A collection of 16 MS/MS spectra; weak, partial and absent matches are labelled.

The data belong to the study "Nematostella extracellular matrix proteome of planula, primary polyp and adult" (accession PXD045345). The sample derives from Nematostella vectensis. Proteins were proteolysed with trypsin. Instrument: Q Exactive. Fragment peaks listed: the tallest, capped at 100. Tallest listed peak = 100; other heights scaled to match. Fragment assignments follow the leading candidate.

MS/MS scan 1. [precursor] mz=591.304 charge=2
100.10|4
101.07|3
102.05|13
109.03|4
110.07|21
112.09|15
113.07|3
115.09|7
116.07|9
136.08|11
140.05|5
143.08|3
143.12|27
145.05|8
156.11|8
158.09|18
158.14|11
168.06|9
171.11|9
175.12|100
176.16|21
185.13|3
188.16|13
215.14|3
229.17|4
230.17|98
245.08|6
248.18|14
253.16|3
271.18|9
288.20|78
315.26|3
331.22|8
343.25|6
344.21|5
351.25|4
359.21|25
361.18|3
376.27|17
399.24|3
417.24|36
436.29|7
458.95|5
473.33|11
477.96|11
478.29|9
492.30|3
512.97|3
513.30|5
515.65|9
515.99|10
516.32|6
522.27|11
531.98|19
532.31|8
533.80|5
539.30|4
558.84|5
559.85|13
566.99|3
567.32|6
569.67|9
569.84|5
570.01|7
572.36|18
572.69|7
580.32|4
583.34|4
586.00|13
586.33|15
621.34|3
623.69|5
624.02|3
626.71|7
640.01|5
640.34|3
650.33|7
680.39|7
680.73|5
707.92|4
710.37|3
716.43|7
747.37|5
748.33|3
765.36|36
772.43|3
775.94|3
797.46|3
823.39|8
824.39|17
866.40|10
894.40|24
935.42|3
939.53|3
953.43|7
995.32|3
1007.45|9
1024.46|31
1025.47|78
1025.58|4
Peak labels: y1 +R = 175.12 | y2 +I = 288.20 | y3 +E = 417.24 | y6 +YQD = 823.39 | b1 +(tmt)-E = 359.21 | b2 +Y = 522.27 | b3 +Q = 650.33 | b4 +D = 765.36 | b5 +E = 894.40 | y1-NH3 = 158.09 | y2-NH3 = 271.18 | y3-H2O = 399.24 | b4-NH3 = 748.33 | a1 = 331.22 | a5 = 866.40 | imm. Q = 101.07 | imm. E = 102.05 | imm. R-NH3 = 112.09 | imm. Y = 136.08 | intact tag = 230.17
Top hit: (tmt)-EYQDEIR
Conf.: favoured

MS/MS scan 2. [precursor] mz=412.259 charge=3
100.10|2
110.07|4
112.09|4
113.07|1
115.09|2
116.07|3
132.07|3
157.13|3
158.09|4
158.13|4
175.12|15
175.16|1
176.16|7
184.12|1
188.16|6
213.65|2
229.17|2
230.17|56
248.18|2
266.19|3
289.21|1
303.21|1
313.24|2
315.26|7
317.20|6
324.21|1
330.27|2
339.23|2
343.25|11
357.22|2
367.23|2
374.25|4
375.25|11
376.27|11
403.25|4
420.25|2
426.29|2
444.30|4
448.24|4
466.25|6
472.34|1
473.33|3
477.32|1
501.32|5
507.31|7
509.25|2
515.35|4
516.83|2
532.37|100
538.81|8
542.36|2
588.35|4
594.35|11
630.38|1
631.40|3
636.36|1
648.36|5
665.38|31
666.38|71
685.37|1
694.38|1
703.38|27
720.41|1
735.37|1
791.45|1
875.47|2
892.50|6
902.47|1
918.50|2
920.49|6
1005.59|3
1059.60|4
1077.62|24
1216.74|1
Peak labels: y1 +R = 175.12 | y2 +K(tmt) = 532.37 | y3²⁺ +D = 324.21 | y5 +GS = 791.45 | y6 +T = 892.50 | b1 +(tmt)-I = 343.25 | b2 +T = 444.30 | b3 +G = 501.32 | b4 +S = 588.35 | b5 +D = 703.38 | y1-NH3 = 158.09 | y2-NH3 = 515.35 | y3-NH3 = 630.38 | y6-NH3 = 875.47 | b2-H2O = 426.29 | b5-H2O = 685.37 | a1 = 315.26 | a3 = 473.33 | imm. R-NH3 = 112.09 | intact tag = 230.17
Top hit: (tmt)-ITGSDK(tmt)R
Conf.: favoured

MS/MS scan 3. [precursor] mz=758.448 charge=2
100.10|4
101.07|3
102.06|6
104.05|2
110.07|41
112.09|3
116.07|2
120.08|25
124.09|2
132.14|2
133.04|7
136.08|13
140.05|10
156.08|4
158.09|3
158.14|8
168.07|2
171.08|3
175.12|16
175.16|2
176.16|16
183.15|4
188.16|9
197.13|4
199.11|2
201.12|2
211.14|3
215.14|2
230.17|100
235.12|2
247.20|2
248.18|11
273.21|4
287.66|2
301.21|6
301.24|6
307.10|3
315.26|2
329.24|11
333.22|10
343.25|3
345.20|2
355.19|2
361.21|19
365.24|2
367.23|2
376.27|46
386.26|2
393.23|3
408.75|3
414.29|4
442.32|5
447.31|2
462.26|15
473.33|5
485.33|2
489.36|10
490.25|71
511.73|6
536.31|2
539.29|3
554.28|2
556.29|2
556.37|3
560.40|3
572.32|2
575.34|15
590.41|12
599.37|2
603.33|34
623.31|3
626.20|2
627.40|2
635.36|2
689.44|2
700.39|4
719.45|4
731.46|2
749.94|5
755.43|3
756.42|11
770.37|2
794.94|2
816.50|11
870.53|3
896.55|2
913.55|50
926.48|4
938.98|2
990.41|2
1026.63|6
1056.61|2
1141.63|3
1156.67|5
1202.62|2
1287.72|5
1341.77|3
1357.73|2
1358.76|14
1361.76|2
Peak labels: y1 +K(tmt) = 376.27 | y2 +L = 489.36 | y3 +T = 590.41 | y4 +E = 719.45 | y5 +P = 816.50 | y5²⁺ = 408.75 | y6 +P = 913.55 | y7 +L = 1026.63 | b1 +(tmt)-M = 361.21 | b2 +E = 490.25 | b3 +L = 603.33 | b4 +P = 700.39 | b6 +PE = 926.48 | a1 = 333.22 | a2 = 462.26 | a3 = 575.34 | imm. E = 102.06 | imm. M = 104.05 | intact tag = 230.17
Top hit: (tmt)-MELPPETLK(tmt)
Conf.: secure
Intensity explained: 52%

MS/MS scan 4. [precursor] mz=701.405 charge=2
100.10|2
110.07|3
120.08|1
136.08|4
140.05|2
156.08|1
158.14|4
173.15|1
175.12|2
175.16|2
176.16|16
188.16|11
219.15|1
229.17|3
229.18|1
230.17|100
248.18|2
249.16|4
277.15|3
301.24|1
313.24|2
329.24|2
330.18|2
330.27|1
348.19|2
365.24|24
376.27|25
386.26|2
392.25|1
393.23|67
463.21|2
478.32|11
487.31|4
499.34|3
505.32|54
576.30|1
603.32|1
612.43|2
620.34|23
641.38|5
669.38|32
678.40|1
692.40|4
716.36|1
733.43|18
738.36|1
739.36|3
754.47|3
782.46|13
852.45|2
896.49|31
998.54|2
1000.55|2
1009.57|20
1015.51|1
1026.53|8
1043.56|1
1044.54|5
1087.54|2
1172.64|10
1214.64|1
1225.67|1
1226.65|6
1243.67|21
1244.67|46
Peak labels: y1 +K(tmt) = 376.27 | y2 +E = 505.32 | y3 +D = 620.34 | y4 +I = 733.43 | y5 +Y = 896.49 | y6 +I = 1009.57 | b1 +(tmt)-Y = 393.23 | b3 +IY = 669.38 | b4 +I = 782.46 | b6 +DE = 1026.53 | y2-H2O = 487.31 | y3-NH3 = 603.32 | a1 = 365.24 | a2 = 478.32 | a3 = 641.38 | a4 = 754.47 | a6 = 998.54 | parent-H2O²⁺ = 692.40 | int. IY-CO = 249.16 | int. IY = 277.15 | imm. Y = 136.08 | intact tag = 230.17
Top hit: (tmt)-YIYIDEK(tmt)
Conf.: probable
Intensity explained: 72%

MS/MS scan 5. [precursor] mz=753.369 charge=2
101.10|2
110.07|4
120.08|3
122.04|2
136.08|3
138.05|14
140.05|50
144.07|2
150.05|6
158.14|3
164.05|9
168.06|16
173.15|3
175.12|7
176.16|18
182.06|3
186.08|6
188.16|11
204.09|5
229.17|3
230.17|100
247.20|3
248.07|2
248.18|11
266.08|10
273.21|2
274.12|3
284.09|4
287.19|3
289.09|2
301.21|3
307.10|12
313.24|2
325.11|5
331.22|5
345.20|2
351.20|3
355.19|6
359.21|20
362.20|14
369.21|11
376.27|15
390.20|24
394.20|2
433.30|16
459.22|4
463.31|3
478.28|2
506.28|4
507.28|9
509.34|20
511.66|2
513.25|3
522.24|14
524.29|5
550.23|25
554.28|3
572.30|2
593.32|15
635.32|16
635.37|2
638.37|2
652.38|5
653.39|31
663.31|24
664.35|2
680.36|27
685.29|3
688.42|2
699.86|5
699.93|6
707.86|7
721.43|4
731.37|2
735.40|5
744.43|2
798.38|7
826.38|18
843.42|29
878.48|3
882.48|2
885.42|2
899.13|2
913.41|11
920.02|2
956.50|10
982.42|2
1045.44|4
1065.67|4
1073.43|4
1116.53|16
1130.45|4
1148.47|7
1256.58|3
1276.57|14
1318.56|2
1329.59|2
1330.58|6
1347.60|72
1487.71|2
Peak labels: none
Top hit: no reliable match

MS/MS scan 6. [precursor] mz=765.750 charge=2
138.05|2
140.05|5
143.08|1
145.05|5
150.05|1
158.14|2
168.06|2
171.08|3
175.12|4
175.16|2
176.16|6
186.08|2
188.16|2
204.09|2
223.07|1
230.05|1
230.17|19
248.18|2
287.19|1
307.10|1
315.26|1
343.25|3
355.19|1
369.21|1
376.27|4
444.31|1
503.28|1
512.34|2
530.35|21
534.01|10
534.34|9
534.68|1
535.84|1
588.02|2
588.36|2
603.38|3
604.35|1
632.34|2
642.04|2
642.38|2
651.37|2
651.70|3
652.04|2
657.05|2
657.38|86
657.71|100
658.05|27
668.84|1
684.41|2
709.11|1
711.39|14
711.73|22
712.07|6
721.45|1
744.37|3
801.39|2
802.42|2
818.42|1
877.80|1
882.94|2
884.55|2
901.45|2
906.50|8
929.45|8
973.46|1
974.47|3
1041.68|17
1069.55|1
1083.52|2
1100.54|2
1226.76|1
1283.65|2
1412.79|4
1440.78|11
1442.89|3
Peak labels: none
Top hit: no peptide assigned

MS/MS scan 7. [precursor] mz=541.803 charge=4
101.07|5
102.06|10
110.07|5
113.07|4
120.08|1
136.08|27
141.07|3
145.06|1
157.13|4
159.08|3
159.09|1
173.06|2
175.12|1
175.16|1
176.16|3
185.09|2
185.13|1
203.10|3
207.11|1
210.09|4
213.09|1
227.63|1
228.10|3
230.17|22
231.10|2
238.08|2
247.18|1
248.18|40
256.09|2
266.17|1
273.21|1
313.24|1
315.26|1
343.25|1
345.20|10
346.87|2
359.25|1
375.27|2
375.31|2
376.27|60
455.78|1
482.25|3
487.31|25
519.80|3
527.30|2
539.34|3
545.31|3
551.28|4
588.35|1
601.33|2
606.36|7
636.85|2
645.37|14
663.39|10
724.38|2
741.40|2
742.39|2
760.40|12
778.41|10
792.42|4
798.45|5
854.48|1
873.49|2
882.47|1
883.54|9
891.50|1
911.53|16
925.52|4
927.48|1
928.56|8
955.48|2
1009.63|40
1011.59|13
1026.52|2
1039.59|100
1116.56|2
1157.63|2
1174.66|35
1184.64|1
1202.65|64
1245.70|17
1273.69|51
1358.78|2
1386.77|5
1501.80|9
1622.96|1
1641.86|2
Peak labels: none
Top hit: none found

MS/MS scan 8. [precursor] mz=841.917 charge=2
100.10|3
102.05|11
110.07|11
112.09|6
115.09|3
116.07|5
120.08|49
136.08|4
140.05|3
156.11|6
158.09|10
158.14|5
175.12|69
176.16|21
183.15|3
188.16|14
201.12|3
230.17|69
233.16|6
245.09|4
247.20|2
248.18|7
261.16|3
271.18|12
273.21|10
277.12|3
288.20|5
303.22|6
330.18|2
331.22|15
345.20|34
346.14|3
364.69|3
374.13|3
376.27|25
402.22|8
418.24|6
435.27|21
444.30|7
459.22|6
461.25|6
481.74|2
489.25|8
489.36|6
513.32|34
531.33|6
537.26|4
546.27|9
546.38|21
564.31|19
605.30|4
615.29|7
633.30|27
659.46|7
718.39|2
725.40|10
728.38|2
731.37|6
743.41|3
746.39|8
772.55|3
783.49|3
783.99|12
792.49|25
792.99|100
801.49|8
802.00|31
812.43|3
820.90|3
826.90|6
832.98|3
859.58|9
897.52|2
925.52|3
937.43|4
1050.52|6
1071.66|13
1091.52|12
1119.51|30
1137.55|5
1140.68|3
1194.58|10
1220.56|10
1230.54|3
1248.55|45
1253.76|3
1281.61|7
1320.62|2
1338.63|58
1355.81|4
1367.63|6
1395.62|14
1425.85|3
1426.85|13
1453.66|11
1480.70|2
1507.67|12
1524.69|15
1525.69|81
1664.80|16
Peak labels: none
Top hit: unidentified

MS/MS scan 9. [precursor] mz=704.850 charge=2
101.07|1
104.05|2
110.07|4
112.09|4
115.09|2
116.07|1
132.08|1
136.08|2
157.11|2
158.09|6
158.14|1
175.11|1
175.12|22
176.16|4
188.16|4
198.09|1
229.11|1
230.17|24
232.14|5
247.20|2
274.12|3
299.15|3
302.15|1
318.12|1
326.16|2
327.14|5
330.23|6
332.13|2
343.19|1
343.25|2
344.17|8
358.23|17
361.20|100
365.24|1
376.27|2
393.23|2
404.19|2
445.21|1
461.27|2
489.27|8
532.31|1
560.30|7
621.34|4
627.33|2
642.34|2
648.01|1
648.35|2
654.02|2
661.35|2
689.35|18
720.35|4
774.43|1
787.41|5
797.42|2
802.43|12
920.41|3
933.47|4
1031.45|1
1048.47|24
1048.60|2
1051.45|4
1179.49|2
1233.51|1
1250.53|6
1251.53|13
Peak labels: y1 +R = 175.12 | y2 +W = 361.20 | y5 +LMD = 720.35 | b1 +(tmt)-Q = 358.23 | b2 +M = 489.27 | b3 +A = 560.30 | b4 +E = 689.35 | b5 +L = 802.43 | b6 +M = 933.47 | y1-H2O = 157.11 | y1-NH3 = 158.09 | y2-H2O = 343.19 | y2-NH3 = 344.17 | a1 = 330.23 | a2 = 461.27 | a3 = 532.31 | a4 = 661.35 | int. MAE = 332.13 | int. MAEL = 445.21 | imm. Q = 101.07 | imm. M = 104.05 | imm. R-NH3 = 112.09 | intact tag = 230.17
Top hit: (tmt)-QMAELMDWR
Conf.: secure
Intensity explained: 66%

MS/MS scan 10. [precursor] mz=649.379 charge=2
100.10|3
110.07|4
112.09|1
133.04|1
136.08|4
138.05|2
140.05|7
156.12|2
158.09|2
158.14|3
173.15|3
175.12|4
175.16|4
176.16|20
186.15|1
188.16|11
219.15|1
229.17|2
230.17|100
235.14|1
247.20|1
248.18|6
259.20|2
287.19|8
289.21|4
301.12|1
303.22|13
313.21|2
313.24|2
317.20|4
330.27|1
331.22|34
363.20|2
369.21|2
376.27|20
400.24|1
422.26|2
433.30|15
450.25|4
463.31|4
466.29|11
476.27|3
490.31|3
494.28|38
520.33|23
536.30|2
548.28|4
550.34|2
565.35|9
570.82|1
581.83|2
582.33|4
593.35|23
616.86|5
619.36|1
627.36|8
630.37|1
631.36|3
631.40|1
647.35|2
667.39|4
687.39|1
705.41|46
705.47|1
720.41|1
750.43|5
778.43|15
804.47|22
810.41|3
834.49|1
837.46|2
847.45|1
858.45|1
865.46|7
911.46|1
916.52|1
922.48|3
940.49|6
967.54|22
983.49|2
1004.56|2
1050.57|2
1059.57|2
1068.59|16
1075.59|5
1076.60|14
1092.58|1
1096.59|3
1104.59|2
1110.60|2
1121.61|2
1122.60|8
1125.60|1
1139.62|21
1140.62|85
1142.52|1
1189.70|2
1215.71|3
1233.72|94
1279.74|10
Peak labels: y1 +K(tmt) = 376.27 | y2 +G = 433.30 | y3 +S = 520.33 | y5 +GQ = 705.41 | y6 +V = 804.47 | y7 +Y = 967.54 | b1 +(tmt)-T = 331.22 | b2 +Y = 494.28 | b3 +V = 593.35 | b5 +GQ = 778.43 | b6 +S = 865.46 | b7 +G = 922.48 | y4-H2O = 630.37 | y4-NH3 = 631.36 | y5-H2O = 687.39 | b2-H2O = 476.27 | b6-H2O = 847.45 | a1 = 303.22 | a2 = 466.29 | a3 = 565.35 | a5 = 750.43 | a6 = 837.46 | imm. Y = 136.08 | intact tag = 230.17
Top hit: (tmt)-TYVGQSGK(tmt)
Conf.: probable
Intensity explained: 48%

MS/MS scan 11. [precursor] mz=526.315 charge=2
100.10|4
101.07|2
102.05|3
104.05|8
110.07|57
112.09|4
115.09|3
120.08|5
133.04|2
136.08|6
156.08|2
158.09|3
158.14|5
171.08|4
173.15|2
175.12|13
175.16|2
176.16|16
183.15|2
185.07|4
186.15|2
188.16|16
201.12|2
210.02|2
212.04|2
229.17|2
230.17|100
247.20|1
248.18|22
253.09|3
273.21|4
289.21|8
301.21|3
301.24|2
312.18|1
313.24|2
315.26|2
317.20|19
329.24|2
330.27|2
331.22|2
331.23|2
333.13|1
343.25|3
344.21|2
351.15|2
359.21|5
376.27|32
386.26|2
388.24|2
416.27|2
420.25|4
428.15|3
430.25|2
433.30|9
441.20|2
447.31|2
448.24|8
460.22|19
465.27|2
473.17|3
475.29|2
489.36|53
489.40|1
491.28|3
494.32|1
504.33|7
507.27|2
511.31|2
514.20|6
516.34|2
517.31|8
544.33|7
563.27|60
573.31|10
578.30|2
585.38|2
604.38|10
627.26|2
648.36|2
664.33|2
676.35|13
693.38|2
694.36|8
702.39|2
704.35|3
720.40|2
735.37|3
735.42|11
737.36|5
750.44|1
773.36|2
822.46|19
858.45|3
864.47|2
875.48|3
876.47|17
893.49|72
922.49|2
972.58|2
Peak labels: none
Top hit: none found

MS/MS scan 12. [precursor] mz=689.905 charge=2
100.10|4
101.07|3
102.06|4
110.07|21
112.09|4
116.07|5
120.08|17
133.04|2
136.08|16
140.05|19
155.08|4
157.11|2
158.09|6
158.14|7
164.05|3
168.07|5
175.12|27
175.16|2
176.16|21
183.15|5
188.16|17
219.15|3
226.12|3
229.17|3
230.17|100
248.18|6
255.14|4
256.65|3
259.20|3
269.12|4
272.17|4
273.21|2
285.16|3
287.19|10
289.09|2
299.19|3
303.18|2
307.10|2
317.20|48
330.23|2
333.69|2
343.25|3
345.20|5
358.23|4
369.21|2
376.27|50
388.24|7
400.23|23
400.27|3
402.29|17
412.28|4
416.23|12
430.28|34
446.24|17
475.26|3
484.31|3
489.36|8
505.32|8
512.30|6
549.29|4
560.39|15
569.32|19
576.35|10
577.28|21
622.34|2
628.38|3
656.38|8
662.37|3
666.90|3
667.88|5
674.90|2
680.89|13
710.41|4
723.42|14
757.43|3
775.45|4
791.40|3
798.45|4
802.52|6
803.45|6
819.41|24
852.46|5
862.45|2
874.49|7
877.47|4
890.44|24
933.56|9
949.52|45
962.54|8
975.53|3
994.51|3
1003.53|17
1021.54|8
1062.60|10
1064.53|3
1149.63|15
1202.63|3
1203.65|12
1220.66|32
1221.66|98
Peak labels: y1 +K(tmt) = 376.27 | y2 +E = 505.32 | y3 +A = 576.35 | y4 +F = 723.42 | y5 +E = 852.46 | y6 +P = 949.52 | y6²⁺ = 475.26 | y7 +L = 1062.60 | b1 +(tmt)-S = 317.20 | b2 +L = 430.28 | b4 +PE = 656.38 | b5 +F = 803.45 | b6 +A = 874.49 | b7 +E = 1003.53 | b2-H2O = 412.28 | a2 = 402.29 | a4 = 628.38 | a5 = 775.45 | a7 = 975.53 | parent-H2O²⁺ = 680.89 | imm. E = 102.06 | imm. F = 120.08 | intact tag = 230.17
Top hit: (tmt)-SLPEFAEK(tmt)
Conf.: probable
Intensity explained: 39%

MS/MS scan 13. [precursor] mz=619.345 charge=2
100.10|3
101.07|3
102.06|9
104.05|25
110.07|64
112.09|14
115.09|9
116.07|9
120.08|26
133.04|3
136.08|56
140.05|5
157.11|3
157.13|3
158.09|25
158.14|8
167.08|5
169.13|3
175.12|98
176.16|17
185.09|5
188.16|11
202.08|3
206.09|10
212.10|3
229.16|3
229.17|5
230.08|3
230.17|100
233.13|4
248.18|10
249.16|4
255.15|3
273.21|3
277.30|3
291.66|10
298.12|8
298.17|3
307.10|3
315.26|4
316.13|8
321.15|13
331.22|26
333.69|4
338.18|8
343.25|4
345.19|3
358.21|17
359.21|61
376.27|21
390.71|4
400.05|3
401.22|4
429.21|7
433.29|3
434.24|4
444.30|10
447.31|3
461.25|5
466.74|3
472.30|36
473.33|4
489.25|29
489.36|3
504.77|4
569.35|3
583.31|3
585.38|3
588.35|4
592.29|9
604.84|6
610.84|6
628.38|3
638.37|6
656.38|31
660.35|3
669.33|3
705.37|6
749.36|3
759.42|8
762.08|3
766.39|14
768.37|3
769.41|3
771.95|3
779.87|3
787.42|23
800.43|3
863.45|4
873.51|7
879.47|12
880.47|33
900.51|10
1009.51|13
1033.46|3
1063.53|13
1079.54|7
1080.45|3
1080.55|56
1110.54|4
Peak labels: y1 +R = 175.12 | y2 +Y = 338.18 | y5 +SML = 669.33 | y6 +P = 766.39 | y7 +L = 879.47 | b1 +(tmt)-E = 359.21 | b2 +L = 472.30 | b3 +P = 569.35 | b4 +S = 656.38 | b5 +M = 787.42 | b6 +L = 900.51 | y1-H2O = 157.11 | y1-NH3 = 158.09 | y2-NH3 = 321.15 | y3-NH3 = 434.24 | y6-NH3 = 749.36 | b4-H2O = 638.37 | b5-H2O = 769.41 | a1 = 331.22 | a2 = 444.30 | a4 = 628.38 | a5 = 759.42 | int. PS-H2O = 167.08 | int. PS = 185.09 | int. PSM-H2O = 298.12 | int. LPS = 298.17 | int. PSM = 316.13 | int. LPSM = 429.21 | imm. E = 102.06 | imm. M = 104.05 | imm. R-NH3 = 112.09 | imm. Y = 136.08 | intact tag = 230.17
Top hit: (tmt)-ELPSMLYR
Conf.: probable
Intensity explained: 54%

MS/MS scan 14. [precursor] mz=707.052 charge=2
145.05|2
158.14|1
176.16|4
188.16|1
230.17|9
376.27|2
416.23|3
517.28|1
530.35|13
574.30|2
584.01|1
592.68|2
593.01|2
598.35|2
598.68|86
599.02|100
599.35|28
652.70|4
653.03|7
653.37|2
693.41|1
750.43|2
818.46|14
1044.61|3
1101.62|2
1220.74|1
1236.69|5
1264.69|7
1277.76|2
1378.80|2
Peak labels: none
Top hit: no confident match

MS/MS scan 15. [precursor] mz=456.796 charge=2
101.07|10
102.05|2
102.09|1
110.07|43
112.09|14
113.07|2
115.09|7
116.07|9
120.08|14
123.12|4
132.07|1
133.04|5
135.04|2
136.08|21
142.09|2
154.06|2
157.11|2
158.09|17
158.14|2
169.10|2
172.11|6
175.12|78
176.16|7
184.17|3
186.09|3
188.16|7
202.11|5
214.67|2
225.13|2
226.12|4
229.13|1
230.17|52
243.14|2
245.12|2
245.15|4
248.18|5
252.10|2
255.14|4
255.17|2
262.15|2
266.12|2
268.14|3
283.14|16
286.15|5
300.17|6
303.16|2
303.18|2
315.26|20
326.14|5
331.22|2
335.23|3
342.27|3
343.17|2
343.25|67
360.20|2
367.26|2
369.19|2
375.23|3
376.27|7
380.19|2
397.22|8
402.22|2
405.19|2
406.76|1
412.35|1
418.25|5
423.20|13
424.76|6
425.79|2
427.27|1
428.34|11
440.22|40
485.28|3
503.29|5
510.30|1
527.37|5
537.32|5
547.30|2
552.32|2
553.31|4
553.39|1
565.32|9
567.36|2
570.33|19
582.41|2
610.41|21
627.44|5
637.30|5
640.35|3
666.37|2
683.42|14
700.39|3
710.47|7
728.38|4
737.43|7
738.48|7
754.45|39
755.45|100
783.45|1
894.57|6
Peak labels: y1 +R = 175.12 | y3 +AG = 303.18 | y4 +G = 360.20 | y5²⁺ +P = 229.13 | y6 +I = 570.33 | b1 +(tmt)-I = 343.25 | b3 +IP = 553.39 | b4 +G = 610.41 | y1-H2O = 157.11 | y1-NH3 = 158.09 | y3-NH3 = 286.15 | y4-NH3 = 343.17 | y5-NH3 = 440.22 | y6-NH3 = 553.31 | a1 = 315.26 | a2 = 428.34 | a4 = 582.41 | int. GAG = 186.09 | int. PGA = 226.12 | int. PGAG = 283.14 | imm. R-NH3 = 112.09 | intact tag = 230.17
Top hit: (tmt)-IIPGAGR
Conf.: favoured

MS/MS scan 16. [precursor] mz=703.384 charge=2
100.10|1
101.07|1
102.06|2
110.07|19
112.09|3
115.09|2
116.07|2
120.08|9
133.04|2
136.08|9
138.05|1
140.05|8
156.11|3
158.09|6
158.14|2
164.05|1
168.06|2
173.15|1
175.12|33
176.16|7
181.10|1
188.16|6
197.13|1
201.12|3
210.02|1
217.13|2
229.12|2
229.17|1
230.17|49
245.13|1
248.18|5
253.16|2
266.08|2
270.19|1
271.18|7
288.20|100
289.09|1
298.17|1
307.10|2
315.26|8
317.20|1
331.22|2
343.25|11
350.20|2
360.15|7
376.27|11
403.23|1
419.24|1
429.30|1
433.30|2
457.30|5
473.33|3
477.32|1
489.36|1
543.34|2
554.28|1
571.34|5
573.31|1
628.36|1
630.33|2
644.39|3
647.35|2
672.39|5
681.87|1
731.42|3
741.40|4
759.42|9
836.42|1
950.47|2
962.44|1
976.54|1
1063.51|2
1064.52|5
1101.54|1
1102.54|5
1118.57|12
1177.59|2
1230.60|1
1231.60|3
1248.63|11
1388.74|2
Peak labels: y1 +R = 175.12 | y2 +I = 288.20 | y3 +D = 403.23 | y5 +PF = 647.35 | y9 = 1063.51 | b1 +(tmt)-L = 343.25 | b2 +N = 457.30 | b3 +N = 571.34 | b4 +T = 672.39 | b5 +S = 759.42 | b8 +PFD = 1118.57 | y1-NH3 = 158.09 | y2-H2O = 270.19 | y2-NH3 = 271.18 | y5-NH3 = 630.33 | b5-H2O = 741.40 | b8-NH3 = 1101.54 | a1 = 315.26 | a2 = 429.30 | a3 = 543.34 | a4 = 644.39 | a5 = 731.42 | int. DI-CO = 201.12 | int. PF-CO = 217.13 | int. DI = 229.12 | int. PF = 245.13 | int. PFD = 360.15 | imm. R-NH3 = 112.09 | imm. F = 120.08 | intact tag = 230.17
Top hit: (tmt)-LNNTSPFDIR
Conf.: probable
Intensity explained: 67%